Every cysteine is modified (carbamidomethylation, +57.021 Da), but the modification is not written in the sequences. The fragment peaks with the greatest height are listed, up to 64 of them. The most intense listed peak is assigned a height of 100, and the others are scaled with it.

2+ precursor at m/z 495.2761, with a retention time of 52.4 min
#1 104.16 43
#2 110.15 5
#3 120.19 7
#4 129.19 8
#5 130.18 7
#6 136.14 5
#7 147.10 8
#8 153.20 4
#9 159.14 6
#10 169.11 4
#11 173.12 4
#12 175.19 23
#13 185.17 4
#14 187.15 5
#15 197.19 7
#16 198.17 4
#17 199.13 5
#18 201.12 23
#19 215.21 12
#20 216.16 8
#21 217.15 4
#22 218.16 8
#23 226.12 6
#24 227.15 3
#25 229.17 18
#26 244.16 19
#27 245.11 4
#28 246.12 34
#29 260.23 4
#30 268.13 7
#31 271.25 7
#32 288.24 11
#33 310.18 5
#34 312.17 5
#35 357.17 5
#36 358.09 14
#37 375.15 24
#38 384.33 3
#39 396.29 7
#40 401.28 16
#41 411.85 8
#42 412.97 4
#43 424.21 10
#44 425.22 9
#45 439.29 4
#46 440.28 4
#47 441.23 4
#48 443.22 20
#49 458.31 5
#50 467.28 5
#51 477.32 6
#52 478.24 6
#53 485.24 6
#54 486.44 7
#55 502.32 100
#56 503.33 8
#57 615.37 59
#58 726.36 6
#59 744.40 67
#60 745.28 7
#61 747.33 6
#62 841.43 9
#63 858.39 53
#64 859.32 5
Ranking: {"MNEITLIR": 0.99}
Elemental formula: C42H76N12O13S
Monoisotopic mass: 988.5376 Da
Precursor mass error: +0.1 ppm
Explained intensity: 59%
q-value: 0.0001
Protein's organism: Salmonella phage
Neutral mass: 988.538 Da
Order not fixed by the main ion series: none
Fragment matches:
#1 104.16 43 <none>
#2 110.15 5 <none>
#3 120.19 7 <none>
#4 129.19 8 <none>
#5 130.18 7 <none>
#6 136.14 5 <none>
#7 147.10 8 <none>
#8 153.20 4 <none>
#9 159.14 6 <none>
#10 169.11 4 <none>
#11 173.12 4 <none>
#12 175.19 23 <y1>
#13 185.17 4 <none>
#14 187.15 5 <none>
#15 197.19 7 <none>
#16 198.17 4 <none>
#17 199.13 5 <none>
#18 201.12 23 <none>
#19 215.21 12 <none>
#20 216.16 8 <none>
#21 217.15 4 <none>
#22 218.16 8 <a2>
#23 226.12 6 <none>
#24 227.15 3 <none>
#25 229.17 18 <b2-NH3>
#26 244.16 19 <none>
#27 245.11 4 <none>
#28 246.12 34 <b2>
#29 260.23 4 <none>
#30 268.13 7 <none>
#31 271.25 7 <y2-NH3>
#32 288.24 11 <y2>
#33 310.18 5 <none>
#34 312.17 5 <none>
#35 357.17 5 <b3-H2O>
#36 358.09 14 <b3-NH3>
#37 375.15 24 <b3>
#38 384.33 3 <y3-NH3>
#39 396.29 7 <none>
#40 401.28 16 <y3>
#41 411.85 8 <none>
#42 412.97 4 <none>
#43 424.21 10 <none>
#44 425.22 9 <none>
#45 439.29 4 <none>
#46 440.28 4 <none>
#47 441.23 4 <none>
#48 443.22 20 <none>
#49 458.31 5 <none>
#50 467.28 5 <none>
#51 477.32 6 <none>
#52 478.24 6 <none>
#53 485.24 6 <none>
#54 486.44 7 <none>
#55 502.32 100 <y4>
#56 503.33 8 <y4 isotope>
#57 615.37 59 <y5>
#58 726.36 6 <y6-H2O>
#59 744.40 67 <y6>
#60 745.28 7 <y6 isotope>
#61 747.33 6 <none>
#62 841.43 9 <y7-NH3>
#63 858.39 53 <y7>
#64 859.32 5 <y7 isotope>

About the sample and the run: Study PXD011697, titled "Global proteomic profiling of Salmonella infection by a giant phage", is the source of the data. In terms of species, the sample is from Salmonella phage SPN3US. Experimental condition: material: cells; medium: M9CA medium with glucose. Proteolysis: trypsin. Which instrument? Orbitrap Fusion Lumos. Fragment m/z values are accurate only to about 0.5.